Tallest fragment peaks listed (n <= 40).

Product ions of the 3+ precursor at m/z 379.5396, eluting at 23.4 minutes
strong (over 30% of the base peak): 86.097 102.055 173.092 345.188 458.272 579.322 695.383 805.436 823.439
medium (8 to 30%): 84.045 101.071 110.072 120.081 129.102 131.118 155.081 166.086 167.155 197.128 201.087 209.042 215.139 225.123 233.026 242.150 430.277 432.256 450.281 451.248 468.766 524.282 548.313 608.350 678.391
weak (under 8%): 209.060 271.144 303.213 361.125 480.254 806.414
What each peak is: 84.045 immonium E-H2O, 86.097 immonium L/I, 101.071 immonium Q, 102.055 immonium E, 120.081 immonium F, 166.086 y1+, 173.092 a2+, 201.087 b2+, 242.150 LQ internal, 468.766 y8++, 480.254 y4+, 524.282 y9-H2O++, 608.350 y5+, 695.383 y6+, 805.436 y7-H2O+, 806.414 y7-NH3+, 823.439 y7+
Ranking:
#1 AELQSKRASF (0.99)
Modifications: none; Matched intensity: 57%; Cleavages seen: 6 of 9; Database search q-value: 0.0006; Species: Homo sapiens; Measured neutral mass: 1135.597 Da; Order not fixed by the main ion series: A1-E2, R7-S9

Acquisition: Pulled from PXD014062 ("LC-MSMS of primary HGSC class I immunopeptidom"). The sample was taken from Homo sapiens. The sample: material: ovarian tumor tissue; clinical group: high-grade serous ovarian carcinoma; extract: MHC class I immunoprecipitated peptides (W6/32). Keep in mind that nobody digested this sample with a protease before measuring it. Measured on Q Exactive HF.